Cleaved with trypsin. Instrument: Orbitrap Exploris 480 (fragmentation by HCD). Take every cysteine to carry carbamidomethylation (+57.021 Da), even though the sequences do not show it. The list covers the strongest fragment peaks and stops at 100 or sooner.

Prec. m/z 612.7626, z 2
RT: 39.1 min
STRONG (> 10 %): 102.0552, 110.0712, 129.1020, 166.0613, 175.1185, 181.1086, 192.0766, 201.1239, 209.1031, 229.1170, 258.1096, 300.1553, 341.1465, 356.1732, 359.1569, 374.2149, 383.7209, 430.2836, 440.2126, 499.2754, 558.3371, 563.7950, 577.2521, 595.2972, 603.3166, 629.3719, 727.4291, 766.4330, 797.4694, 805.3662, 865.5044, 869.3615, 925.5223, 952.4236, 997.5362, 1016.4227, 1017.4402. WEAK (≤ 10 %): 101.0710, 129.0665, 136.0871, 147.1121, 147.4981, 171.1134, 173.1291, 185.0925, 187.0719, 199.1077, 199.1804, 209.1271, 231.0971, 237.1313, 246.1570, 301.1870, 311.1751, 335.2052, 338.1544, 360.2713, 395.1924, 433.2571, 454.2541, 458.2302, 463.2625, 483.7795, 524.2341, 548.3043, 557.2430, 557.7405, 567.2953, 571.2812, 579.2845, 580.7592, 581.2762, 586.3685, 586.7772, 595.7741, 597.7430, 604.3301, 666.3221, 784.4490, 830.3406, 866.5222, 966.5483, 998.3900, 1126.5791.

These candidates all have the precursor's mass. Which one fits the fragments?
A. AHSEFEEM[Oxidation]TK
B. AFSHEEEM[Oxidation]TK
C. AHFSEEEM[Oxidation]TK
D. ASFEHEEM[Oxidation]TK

Answer: C
The number of matched b and y ions is 7 for A, 5 for B, 9 for C and 5 for D.

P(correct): 0.99
Ions assigned:
b2 209.1031
y8 1016.4227
immonium H 110.0712
y8-CH4SO 952.4236
y1-H2O 129.1020
b3 356.1732
y7 869.3615
a2 181.1086
y9++ 577.2521
immonium E 102.0552
y1 147.1121
y3 395.1924
b7 830.3406
y4 524.2341
Apparently also in the isolation window: AGETVHAQALAR, charge 2, m/z 612.33; its peaks: b2 129.0665, y1 175.1185, y2 246.1570, b3 258.1096, b4 359.1569, y5 558.3371, y6 629.3719, b7 666.3221, y7 766.4330, y8 865.5044, y9 966.5483